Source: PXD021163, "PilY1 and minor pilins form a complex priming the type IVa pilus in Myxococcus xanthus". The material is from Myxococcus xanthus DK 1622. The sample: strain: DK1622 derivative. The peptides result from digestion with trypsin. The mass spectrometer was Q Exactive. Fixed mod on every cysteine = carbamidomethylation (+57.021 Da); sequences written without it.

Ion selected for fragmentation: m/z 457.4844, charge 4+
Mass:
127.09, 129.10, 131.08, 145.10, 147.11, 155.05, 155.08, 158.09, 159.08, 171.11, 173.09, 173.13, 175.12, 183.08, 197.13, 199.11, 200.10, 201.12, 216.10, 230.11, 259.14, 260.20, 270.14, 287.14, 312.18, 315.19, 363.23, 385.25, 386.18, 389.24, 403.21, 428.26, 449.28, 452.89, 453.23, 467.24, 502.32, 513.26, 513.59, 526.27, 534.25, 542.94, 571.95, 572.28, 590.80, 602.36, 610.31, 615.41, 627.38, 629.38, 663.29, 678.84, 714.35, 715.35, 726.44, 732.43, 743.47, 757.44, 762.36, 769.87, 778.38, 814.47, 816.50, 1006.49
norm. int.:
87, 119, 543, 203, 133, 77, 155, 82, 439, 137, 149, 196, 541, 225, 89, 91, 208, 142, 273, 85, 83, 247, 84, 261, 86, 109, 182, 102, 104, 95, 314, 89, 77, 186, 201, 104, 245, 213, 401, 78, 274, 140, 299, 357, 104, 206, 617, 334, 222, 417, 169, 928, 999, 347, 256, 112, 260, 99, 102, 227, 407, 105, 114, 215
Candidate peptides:
1. ISAQAHGRPFVEMPMR, firm
Molecular formula: C79H127N25O21S2 | Explained intensity: 55% | Cleavages seen: 12 of 15 | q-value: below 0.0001 | From protein: Histidinol-phosphate aminotransferase (hisC, Q1D556) | Protein positions: 122-137 | Species: Myxococcus xanthus | Observed mass: 1825.908 Da
Peaks accounted for: 714.35 is y12++ | 678.84 is y11++ | 610.31 is y10++ | 131.08 is int. SA-CO | 175.12 is y1+ | 159.08 is int. SA | 778.38 is y13++ | 572.28 is y15+++ iso1 | 403.21 is y3+ | 571.95 is y15+++ | 534.25 is y4+ | 287.14 is int. SAQ | 769.87 is y13-NH3++ | 1006.49 is y8+ | 200.10 is int. AQ | 453.23 is prec-NH3++++ | 173.13 is a2+ | 452.89 is y11+++ | 663.29 is y5+ | 201.12 is b2+ | 542.94 is y14+++ | 386.18 is y3-NH3+ | 762.36 is y6+ | 158.09 is y1-NH3+
Likely co-fragmented peptide: ATQIIELK (2+, m/z 458.28): 147.11 is y1+ | 173.09 is b2+ | 260.20 is y2+ | 389.24 is y3+ | 502.32 is y4+ | 615.41 is y5+ | 743.47 is y6+